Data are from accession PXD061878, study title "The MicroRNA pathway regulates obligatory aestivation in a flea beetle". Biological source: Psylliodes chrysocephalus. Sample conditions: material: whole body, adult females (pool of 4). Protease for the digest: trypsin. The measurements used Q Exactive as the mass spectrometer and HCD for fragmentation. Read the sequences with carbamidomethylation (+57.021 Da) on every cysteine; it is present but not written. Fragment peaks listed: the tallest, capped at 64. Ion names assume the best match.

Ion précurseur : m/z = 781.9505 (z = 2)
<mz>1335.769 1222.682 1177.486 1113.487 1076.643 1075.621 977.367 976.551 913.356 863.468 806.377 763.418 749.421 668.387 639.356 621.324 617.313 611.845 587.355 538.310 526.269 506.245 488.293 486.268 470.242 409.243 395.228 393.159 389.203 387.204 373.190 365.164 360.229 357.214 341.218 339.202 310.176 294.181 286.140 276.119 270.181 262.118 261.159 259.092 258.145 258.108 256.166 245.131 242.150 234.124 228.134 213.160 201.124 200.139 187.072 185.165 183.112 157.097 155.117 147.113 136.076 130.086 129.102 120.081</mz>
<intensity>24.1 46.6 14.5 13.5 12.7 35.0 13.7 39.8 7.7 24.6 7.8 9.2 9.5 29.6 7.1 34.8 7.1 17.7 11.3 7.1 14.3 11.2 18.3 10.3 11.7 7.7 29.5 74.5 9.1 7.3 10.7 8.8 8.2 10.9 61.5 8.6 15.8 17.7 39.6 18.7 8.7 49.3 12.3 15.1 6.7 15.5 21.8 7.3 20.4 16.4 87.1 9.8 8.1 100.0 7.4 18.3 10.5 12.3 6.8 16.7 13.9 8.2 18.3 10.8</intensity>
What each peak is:
120.081 F immonium
129.102 y1-H2O
130.086 y1-NH3
136.076 Y immonium
147.113 y1
185.165 internal-VI-CO
200.139 a2
213.160 internal-VI
228.134 b2
261.159 internal-LF
310.176 y2
341.218 b3
360.229 internal-LFV
409.243 y3
538.310 y9++
587.355 b5
611.845 y10++
621.324 y5
668.387 y11++
749.421 y6
863.468 y7
976.551 y8
1075.621 y9
1222.682 y10
1335.769 y11
Top candidate: NILFVINKPDVYK - confident
Monoisotopic mass: 1561.8868 Da; Precursor error: -0.2 ppm; Matched intensity: 53%; Bonds covered: 10 of 12; Organism: Psylliodes chrysocephalus; Neutral mass: 1561.886 Da